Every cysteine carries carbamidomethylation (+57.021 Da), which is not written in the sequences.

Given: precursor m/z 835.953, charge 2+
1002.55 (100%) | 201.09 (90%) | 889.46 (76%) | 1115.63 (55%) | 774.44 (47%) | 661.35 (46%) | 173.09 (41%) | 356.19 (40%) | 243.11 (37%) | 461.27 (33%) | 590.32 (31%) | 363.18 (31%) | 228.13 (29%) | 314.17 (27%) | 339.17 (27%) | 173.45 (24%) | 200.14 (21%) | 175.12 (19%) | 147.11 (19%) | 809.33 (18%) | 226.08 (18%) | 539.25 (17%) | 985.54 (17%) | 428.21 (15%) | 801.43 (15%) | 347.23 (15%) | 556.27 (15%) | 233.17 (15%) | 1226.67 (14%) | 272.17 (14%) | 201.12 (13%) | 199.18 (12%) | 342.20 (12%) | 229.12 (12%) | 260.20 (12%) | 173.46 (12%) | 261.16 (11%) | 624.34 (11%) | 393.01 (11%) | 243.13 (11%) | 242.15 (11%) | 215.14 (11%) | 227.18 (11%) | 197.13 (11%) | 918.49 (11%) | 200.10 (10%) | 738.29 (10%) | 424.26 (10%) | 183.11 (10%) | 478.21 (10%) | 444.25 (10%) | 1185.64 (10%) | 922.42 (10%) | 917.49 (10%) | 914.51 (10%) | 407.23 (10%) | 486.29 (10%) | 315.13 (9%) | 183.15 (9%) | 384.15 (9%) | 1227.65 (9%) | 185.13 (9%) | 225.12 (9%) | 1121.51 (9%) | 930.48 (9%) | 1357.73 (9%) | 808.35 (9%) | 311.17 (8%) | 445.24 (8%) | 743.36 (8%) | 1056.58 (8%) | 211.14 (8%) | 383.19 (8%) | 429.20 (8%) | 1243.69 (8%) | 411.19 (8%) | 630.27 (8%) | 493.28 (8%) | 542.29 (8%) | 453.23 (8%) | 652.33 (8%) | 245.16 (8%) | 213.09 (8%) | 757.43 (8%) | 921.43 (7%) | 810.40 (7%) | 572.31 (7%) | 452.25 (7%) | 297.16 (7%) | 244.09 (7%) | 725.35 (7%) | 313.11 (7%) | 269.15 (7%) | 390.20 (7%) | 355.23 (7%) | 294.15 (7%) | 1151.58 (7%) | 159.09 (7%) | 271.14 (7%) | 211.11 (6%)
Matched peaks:
m/z 147.11: y1
m/z 260.20: y2
m/z 347.23: y3
m/z 461.27: y4
m/z 590.32: y5
m/z 661.35: y6
m/z 774.44: y7
m/z 889.46: y8
m/z 1002.55: y9
m/z 1115.63: y10
m/z 1243.69: y11
m/z 1357.73: y12
m/z 201.09: b2
m/z 314.17: b3
m/z 428.21: b4
m/z 556.27: b5
m/z 444.25: y4-NH3
m/z 572.31: y5-H2O
m/z 1226.67: y11-NH3
m/z 411.19: b4-NH3
m/z 539.25: b5-NH3
m/z 652.33: b6-NH3
m/z 173.09: a2
m/z 183.11: internal-SI-H2O
m/z 185.13: internal-LA
m/z 199.18: internal-LL-CO
m/z 200.14: internal-LN-CO
m/z 201.12: internal-SI
m/z 215.14: internal-EL-CO
m/z 225.12: internal-EL-H2O
m/z 226.08: internal-EN-H2O
m/z 227.18: internal-LL
m/z 228.13: internal-LN
m/z 229.12: internal-LD
m/z 242.15: internal-QL
m/z 243.11: internal-NQ
m/z 243.13: internal-EL
m/z 244.09: internal-EN
m/z 315.13: internal-AEN
m/z 342.20: internal-LLD
m/z 355.23: internal-QLL
m/z 356.19: internal-LNQ
m/z 429.20: internal-DLAE
Peptide call: AELNQLLDLAENSIK
Estimated probability: 99%
Close rivals: none found
Modifications: none
Elemental formula: C72H123N19O26
Theoretical neutral mass: 1669.8887 Da
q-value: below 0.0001
Observed mass: 1669.891 Da

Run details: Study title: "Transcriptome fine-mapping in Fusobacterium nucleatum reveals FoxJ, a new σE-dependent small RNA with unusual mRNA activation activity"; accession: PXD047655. The sample was taken from Fusobacterium nucleatum subsp. nucleatum ATCC 23726. The sample: strain: ATCC 23726; material: cells; genome: NZ_CP028109.1. The protein sample was treated with trypsin for digestion. Tandem mass spectra were obtained on Orbitrap Fusion by means of HCD fragmentation.